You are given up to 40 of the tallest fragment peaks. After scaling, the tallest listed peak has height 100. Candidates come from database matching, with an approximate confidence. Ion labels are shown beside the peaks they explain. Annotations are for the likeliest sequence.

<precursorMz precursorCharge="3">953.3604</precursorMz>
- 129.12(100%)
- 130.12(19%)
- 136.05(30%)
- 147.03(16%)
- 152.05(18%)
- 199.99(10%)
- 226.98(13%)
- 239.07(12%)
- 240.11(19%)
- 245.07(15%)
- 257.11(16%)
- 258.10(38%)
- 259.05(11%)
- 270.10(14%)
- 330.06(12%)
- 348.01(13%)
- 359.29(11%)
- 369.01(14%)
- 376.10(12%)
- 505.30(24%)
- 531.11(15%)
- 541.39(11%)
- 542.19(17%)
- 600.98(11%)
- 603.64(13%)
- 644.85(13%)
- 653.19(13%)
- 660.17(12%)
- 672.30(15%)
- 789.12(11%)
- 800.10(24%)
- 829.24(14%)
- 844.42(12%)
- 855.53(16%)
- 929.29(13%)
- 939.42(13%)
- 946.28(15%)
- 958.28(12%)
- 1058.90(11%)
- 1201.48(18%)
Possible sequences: none found
Measured neutral mass: 2857.059 Da

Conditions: The analysed material came from Mus musculus. The instrument was Orbitrap Fusion Lumos. Fragment masses are of low resolution, good to about 0.5 m/z.